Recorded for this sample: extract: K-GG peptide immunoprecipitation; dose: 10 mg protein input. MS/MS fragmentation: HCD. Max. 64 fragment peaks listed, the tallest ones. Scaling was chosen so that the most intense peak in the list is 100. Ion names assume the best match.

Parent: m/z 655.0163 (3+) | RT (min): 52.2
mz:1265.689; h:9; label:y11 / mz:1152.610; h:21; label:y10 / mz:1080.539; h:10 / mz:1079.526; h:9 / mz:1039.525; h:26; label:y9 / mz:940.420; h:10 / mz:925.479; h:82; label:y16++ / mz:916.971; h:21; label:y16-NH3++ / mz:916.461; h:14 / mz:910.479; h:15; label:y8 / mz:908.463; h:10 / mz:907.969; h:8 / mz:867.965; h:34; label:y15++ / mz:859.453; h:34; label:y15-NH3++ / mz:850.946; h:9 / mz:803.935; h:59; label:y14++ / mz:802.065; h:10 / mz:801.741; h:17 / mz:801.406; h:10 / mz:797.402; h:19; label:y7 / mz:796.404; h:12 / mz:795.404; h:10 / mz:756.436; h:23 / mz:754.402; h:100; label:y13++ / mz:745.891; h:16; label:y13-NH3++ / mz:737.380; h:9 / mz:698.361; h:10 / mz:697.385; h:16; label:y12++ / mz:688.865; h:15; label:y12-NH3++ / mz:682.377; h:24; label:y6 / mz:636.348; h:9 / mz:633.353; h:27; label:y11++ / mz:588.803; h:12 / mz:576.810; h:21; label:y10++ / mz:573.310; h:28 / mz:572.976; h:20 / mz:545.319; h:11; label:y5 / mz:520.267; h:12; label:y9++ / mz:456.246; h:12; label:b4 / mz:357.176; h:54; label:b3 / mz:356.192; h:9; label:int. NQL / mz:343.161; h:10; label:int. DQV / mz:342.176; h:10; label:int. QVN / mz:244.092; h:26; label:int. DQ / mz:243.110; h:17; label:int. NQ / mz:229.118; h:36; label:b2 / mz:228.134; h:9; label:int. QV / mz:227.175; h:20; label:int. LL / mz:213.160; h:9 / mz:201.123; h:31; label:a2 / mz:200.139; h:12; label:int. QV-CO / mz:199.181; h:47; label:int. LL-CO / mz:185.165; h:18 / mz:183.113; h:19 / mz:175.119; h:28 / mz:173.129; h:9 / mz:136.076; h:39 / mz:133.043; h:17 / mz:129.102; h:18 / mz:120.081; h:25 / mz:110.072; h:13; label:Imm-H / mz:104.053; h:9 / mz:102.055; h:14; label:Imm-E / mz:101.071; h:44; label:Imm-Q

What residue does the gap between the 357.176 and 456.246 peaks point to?
Difference 99.070, in line with valine (V) (residue mass 99.068).

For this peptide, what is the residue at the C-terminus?
Glycine (G).

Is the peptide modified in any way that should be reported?
None to report.

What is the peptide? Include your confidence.
IDQVNQLLELDHQKRGG
Estimated confidence: 0.99
Close rivals: none in contention

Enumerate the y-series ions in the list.
y5, y6, y7, y8, y9, y10, y11, y12, y13, y14, y15 and y16.

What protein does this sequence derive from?
COP9 signalosome complex subunit 2 (COPS2, P61201), residues 402 to 418.

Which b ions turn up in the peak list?
b2, b3 and b4.

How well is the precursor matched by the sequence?
The error is -0.6 ppm, given a calculated m/z of 655.0167.